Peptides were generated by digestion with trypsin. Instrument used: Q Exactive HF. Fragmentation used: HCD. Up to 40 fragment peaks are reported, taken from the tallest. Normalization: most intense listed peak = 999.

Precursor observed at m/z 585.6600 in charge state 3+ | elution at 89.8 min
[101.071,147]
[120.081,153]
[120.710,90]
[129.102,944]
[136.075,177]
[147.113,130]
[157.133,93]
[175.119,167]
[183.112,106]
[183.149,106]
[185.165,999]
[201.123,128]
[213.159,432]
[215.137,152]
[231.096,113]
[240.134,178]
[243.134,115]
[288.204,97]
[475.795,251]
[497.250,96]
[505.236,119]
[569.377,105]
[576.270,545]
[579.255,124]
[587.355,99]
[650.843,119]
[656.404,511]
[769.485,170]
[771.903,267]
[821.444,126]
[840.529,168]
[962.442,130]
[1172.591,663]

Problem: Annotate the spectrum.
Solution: 175.119 (y1 +R); 505.236 (y4 +SNE); 576.270 (y5 +A); 962.442 (y9); 1172.591 (y11 +PL); 650.843 (y12++ +K); 771.903 (y14++ +LE); 821.444 (y15++ +V); 213.159 (b2 +LV); 185.165 (a2); 215.137 (int LE-CO); 243.134 (int LE)

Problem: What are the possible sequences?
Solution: LVLEKPLGTDLASNER - confident, 99%

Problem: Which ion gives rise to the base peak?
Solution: The ion observed at m/z 185.165 is a2. It represents the first 2 residues (LV), charge 1+, minus CO.